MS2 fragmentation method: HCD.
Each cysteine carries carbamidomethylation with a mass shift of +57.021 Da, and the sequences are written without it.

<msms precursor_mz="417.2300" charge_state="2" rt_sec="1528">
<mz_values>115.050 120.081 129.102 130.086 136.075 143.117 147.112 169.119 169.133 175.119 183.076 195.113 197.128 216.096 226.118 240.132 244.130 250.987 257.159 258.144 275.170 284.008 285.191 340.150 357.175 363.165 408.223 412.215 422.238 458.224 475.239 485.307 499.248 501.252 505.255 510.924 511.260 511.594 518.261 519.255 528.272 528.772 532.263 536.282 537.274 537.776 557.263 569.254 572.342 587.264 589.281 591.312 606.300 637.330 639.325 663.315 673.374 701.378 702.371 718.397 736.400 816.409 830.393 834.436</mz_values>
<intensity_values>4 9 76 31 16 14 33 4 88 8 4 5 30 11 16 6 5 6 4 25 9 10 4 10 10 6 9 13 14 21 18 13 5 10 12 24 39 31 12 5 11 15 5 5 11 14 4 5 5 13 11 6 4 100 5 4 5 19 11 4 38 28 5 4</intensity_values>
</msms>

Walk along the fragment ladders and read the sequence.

The uncharged mass of the precursor at m/z 417.2300 (2+) is 832.445 Da.

y series read C-terminus first; origin at water plus a proton (19.018):
y1 147.112: +128.094 = K
y2 275.170: +128.058 = Q
y3 422.238: +147.068 = F
y4 536.282: +114.044 = N
y5 637.330: +101.048 = T
y6 736.400: +99.070 = V
MH+ minus the last y ion: 97.05 = P

We read the b series from the N-terminus, starting from a proton (1.007):
b2 197.128: +196.121 = possibly P + V
b4 412.215: +215.087 = possibly N + T, or Q + S
MH+ less water exceeds the last b ion by 403.23, corresponding to a stretch of undetermined residues

It matches PVTNFQK, which is 832.444 Da by calculation.

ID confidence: 0.99
Peak assignments: 147.112 -> y1; 275.170 -> y2; 422.238 -> y3; 536.282 -> y4; 637.330 -> y5; 736.400 -> y6; 197.128 -> b2; 412.215 -> b4; 129.102 -> y1-H2O; 130.086 -> y1-NH3; 257.159 -> y2-H2O; 258.144 -> y2-NH3; 519.255 -> y4-NH3; 169.133 -> a2; 408.223 -> prec-H2O++; 216.096 -> TN internal; 363.165 -> TNF internal; 120.081 -> imm F